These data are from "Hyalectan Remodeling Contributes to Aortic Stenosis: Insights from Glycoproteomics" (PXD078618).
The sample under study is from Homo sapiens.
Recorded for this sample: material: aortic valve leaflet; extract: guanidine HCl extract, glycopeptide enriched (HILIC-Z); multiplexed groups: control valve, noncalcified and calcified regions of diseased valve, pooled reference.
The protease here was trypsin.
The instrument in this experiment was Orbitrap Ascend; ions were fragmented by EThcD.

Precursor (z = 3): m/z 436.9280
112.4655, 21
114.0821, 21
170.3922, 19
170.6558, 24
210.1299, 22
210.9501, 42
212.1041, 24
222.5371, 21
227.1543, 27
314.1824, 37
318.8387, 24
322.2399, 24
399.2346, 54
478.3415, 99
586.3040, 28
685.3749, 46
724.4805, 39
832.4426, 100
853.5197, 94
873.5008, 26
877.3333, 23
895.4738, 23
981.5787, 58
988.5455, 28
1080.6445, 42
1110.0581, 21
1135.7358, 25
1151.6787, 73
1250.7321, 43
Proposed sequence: (tmtpro)-RFVEQVAR
Reliability: firm, 99%
Elemental formula: C52[13C]7H98N16[15N]2O15
Calculated mass: 1307.7635 Da
Intensity explained: 51%
Backbone bonds with an ion: 7 of 7
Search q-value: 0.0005
Neutral mass: 1307.762 Da
Marked peaks: 478.3415 [c1] | 586.3040 [z5] | 685.3749 [z6] | 724.4805 [c3] | 832.4426 [z7] | 853.5197 [c4] | 981.5787 [c5] | 1080.6445 [c6] | 1151.6787 [c7]